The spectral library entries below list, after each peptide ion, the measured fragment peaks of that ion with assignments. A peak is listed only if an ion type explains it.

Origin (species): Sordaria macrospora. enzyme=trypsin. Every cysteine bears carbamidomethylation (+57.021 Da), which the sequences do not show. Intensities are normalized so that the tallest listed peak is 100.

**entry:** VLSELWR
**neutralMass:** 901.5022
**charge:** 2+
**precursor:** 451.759
Ion m/z|Relative|ion
72.081|74|immonium V
84.045|1|immonium E-H2O
86.097|72|immonium L/I
102.055|2|immonium E
159.092|19|immonium W
173.129|5|internal LS-CO
175.119|13|y1
185.165|83|a2
189.087|1|internal SE-CO
201.124|7|internal LS
213.160|19|b2
217.082|3|internal SE
272.175|9|internal LW-CO
300.168|1|internal LW
330.166|3|internal LSE
344.172|5|y2-NH3
361.197|8|y2
393.223|2|y6-H2O²⁺
457.255|1|y3-NH3
474.282|15|y3
603.320|11|y4
672.341|2|y5-H2O
690.359|100|y5
803.433|12|y6
Conf.: 0.99

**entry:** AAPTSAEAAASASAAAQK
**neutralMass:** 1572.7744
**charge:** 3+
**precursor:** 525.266
Ion m/z|Relative|ion
115.087|25|a2
129.102|8|y1-H2O
141.065|3|internal SA-H2O
143.081|23|b2
147.113|6|y1
159.076|18|internal SA
171.112|6|internal PT-CO
181.097|3|internal PT-H2O
199.108|9|internal PT
201.087|4|internal AE
212.102|9|internal AAS-H2O
230.112|4|internal AAS
257.161|7|y2-H2O
258.144|11|y2-NH3
268.129|6|internal PTS-H2O
271.139|3|internal AAQ
272.124|3|internal AEA
275.171|11|y2
286.138|3|internal PTS
301.150|8|internal AAAS
346.208|15|y3
357.176|7|internal APTS
417.244|26|y4
486.216|19|internal PTSAE
488.281|30|y5
499.244|3|b6
557.256|43|internal PTSAEA
575.314|100|y6
600.296|6|a7
610.283|10|b7-H2O
628.290|43|b7
646.351|44|y7
671.332|4|a8
681.316|8|b8-H2O
699.328|28|b8
715.376|7|y8-H2O
733.385|69|y8
770.365|12|b9
804.418|37|y9
875.448|11|y10
Conf.: 0.99

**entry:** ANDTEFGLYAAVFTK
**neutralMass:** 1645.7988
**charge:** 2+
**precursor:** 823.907
Ion m/z|Relative|ion
120.080|9|immonium F
129.102|8|y1-H2O
130.086|3|y1-NH3
136.076|7|immonium Y
147.113|15|y1
169.061|9|b2-NH3
186.087|31|b2
199.071|6|internal DT-H2O
217.082|14|internal DT
230.077|7|internal ND
230.148|3|y2-H2O
231.098|8|internal TE
242.150|3|internal AAV
248.160|20|y2
249.122|4|internal FT
284.087|10|b3-NH3
301.114|19|b3
313.114|8|internal NDT-H2O
318.181|3|internal FGL
328.114|12|internal DTE-H2O
331.123|6|internal NDT
346.123|6|internal DTE
384.151|13|b4-H2O
385.134|13|b4-NH3
395.228|53|y3
402.161|13|b4
405.215|10|internal GLYA
494.296|28|y4
513.192|13|b5-H2O
514.182|3|b5-NH3
531.203|7|b5
547.320|3|y5-H2O
565.334|28|y5
636.372|27|y6
799.433|53|y7
912.522|17|y8
969.539|100|y9
1116.608|93|y10
1245.657|32|y11
1328.684|3|y12-H2O
1346.685|20|y12
Conf.: 0.99

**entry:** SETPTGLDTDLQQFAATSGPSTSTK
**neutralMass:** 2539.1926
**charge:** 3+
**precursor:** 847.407
Ion m/z|Relative|ion
189.087|16|a2
199.107|5|internal TP
217.081|41|b2
219.113|5|internal FA
242.149|5|internal LQ
248.162|4|y2
256.129|3|internal PTG
276.133|3|internal QF
318.129|24|b3
332.108|7|internal DTD
335.192|14|y3
347.169|5|internal QFA
357.176|4|internal DLQ
369.213|6|internal PTGL
436.237|10|y4
484.242|16|internal PTGLD
498.220|3|b5-H2O
516.226|3|b5
555.240|7|b6-H2O
573.247|15|b6
585.282|8|internal PTGLDT
620.324|35|y6
659.328|5|y7-H2O
668.325|28|b7-H2O
677.348|89|y7
686.333|33|b7
697.337|3|y14-NH3²⁺
764.376|71|y8
783.344|6|b8-H2O
801.363|16|b8
865.424|74|y9
918.442|8|y10-H2O
919.432|8|y10-NH3
936.462|100|y10
989.490|12|y11-H2O
990.480|8|y11-NH3
999.424|7|b10-H2O
1007.499|85|y11
1017.431|10|b10
1112.506|11|b11-H2O
1130.499|11|b11
1136.562|6|y12-H2O
1154.558|26|y12
1240.547|3|b12-H2O
1258.582|8|b12
1264.596|5|y13-H2O
1282.603|11|y13
1386.631|9|b13
Conf.: 0.99